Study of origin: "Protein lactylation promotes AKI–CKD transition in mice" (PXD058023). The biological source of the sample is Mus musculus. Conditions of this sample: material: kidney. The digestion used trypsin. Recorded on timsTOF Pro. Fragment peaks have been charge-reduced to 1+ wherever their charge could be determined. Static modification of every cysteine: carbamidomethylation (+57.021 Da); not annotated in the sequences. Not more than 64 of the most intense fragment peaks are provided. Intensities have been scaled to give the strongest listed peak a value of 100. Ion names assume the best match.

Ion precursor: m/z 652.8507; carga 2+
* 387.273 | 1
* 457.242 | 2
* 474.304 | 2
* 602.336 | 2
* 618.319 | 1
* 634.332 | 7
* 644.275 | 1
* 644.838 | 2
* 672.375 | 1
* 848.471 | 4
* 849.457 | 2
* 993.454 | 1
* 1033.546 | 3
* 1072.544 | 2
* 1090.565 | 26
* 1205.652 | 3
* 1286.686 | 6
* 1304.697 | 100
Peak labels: 387.273 (y3); 474.304 (y4); 634.332 (y5); 848.471 (y6); 1033.546 (y8); 1090.565 (y9); 602.336 (y10^2+); 457.242 (b5); 1072.544 (y9-H2O); 1304.697 (precursor)
Potential peptides: {"TLGGQK[+86.0368]CSVIR": "90%"}
Mods: hydroxyisobutyrylation on K6
Chemical formula: C54H97N17O18S
Calculated mass: 1303.6918 Da
Precursor error: -3.8 ppm
Explained intensity: 90%
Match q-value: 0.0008
Protein: Profilin-1 (Pfn1, P62962)
Protein positions: 65-75
Taxon: Mus musculus
Observed mass: 1303.687 Da